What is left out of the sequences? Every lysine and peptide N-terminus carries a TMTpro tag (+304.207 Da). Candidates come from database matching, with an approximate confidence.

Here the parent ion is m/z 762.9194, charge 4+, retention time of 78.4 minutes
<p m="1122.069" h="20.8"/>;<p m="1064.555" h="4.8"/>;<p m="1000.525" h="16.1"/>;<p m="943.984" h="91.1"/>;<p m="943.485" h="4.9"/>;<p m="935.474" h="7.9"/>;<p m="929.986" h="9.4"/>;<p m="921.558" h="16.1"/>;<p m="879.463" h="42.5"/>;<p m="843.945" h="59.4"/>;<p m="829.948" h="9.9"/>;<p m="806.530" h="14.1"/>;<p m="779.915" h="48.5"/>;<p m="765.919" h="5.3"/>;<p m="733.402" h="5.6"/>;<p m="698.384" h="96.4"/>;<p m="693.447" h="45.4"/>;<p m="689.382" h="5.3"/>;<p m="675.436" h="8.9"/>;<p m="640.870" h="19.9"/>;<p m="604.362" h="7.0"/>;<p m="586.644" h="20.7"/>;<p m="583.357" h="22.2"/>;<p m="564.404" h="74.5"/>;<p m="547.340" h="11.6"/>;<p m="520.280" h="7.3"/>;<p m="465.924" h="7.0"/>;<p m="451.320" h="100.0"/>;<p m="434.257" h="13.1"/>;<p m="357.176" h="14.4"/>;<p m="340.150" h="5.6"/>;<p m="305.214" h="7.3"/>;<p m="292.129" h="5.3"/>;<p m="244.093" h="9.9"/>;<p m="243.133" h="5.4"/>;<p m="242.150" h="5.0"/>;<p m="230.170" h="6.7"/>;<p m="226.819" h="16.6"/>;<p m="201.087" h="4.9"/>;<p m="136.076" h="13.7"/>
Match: ELGEKDDYQAELQDLEIK
Assignment confidence: 0.99
Molecular formula: C116[13C]21H221N25[15N]6O45
Calculated mass: 3047.6484 Da
Bonds covered: 17 of 17
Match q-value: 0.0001
From protein: Lon protease (lon, Q6MH16)
Protein positions: 238-255
Taxon: Bdellovibrio bacteriovorus
Measured neutral mass: 3047.648 Da
Identified fragments: 451.320 (y1), 564.404 (y2), 693.447 (y3), 806.530 (y4), 921.558 (y5), 434.257 (b1), 547.340 (b2), 604.362 (b3), 733.402 (b4), 583.357 (b5 2+), 640.870 (b6 2+), 698.384 (b7 2+), 779.915 (b8 2+), 843.945 (b9 2+), 879.463 (b10 2+), 943.984 (b11 2+), 1000.525 (b12 2+), 1064.555 (b13 2+), 1122.069 (b14 2+), 675.436 (y3-H2O), 689.382 (b7-H2O 2+), 935.474 (b11-NH3 2+), 201.087 (int(AE)), 242.150 (int(LQ)), 243.133 (int(EL)), 244.093 (int(QD)), 292.129 (int(YQ)), 357.176 (int(LQD)), 136.076 (imm(Y)), 305.214 (whole tag)

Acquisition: The sample material stems from Bdellovibrio bacteriovorus HD100. Conditions of this sample: strain: HD100 and K-12 MG1655; material: cell pellet; genotype: wild type; medium: Ca/HEPES buffer. enzyme=trypsin. Instrument used: Orbitrap Fusion Lumos.